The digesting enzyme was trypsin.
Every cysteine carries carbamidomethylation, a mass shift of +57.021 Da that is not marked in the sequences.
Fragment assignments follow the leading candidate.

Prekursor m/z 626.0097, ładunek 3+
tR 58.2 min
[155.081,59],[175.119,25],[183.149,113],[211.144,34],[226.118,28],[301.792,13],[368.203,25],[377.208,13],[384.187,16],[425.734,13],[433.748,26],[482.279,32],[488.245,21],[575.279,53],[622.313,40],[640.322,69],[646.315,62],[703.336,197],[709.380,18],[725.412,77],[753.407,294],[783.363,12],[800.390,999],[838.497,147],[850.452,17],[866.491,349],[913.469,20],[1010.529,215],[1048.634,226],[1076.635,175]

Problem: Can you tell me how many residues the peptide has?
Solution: It contains 18 residues.

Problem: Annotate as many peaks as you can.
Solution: int(PG) (155.08), y1+ (175.12), int(IP-CO) (183.15), int(IP) (211.14), int(PGA) (226.12), b7-H2O++ (368.20), b7++ (377.21), y3-NH3+ (384.19), b8++ (433.75), b9++ (482.28), y4+ (488.25), y5+ (575.28), b6-H2O+ (622.31), b6+ (640.32), y6+ (646.32), y7+ (703.34), y14-NH3++ (709.38), a7+ (725.41), b7+ (753.41), y8-NH3+ (783.36), y8+ (800.39), a8+ (838.50), b8+ (866.49), y9+ (913.47), y10+ (1010.53), a10+ (1048.63), b10+ (1076.64)

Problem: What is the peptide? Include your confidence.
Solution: RPGMPTIIPIPGASSPER
Confidence: near certain, 99%
Close rivals: none in contention

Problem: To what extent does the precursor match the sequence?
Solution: Using the theoretical m/z of 626.0085, one obtains an error of +1.9 ppm.